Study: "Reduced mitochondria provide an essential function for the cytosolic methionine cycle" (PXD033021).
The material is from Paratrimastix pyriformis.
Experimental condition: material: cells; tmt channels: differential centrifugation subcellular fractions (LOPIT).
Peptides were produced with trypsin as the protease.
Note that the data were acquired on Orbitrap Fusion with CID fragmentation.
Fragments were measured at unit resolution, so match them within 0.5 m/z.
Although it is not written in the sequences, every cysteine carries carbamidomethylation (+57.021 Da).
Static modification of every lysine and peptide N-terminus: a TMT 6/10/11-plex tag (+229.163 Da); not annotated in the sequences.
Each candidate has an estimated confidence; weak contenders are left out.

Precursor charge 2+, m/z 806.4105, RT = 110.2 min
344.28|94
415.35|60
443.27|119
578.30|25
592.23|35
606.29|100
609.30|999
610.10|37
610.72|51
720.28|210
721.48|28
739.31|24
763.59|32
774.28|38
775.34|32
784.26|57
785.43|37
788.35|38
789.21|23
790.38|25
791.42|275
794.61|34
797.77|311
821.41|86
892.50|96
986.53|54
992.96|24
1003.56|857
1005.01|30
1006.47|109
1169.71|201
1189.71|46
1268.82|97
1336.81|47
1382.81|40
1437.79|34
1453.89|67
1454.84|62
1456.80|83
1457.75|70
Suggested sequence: NVYNAPDWFTR
Match probability: 0.99
PTMs: only the fixed ones; Elemental formula: C72[13C]4H107N18[15N]O20; Calculated mass: 1610.8044 Da; Precursor error: +1.3 ppm; Matched intensity: 83%; Protein: DNA ligase (PAPYR_9787, A0ABQ8U7K5); Location: 116-126; Organism: Paratrimastix pyriformis; Order taken from the database: P6-D7
Fragment ions:
* 609.30 = y(4)
* 821.41 = y(6)
* 892.50 = y(7)
* 1006.47 = y(8)
* 1169.71 = y(9)
* 1268.82 = y(10)
* 344.28 = b(1)
* 443.27 = b(2)
* 606.29 = b(3)
* 720.28 = b(4)
* 791.42 = b(5)
* 1003.56 = b(7)
* 1189.71 = b(8)
* 1336.81 = b(9)
* 1437.79 = b(10)
* 592.23 = y(4)-NH3
* 986.53 = b(7)-NH3
* 415.35 = a(2)
* 578.30 = a(3)
* 797.77 = p-H2O^2
* 610.10 = y(4) 13C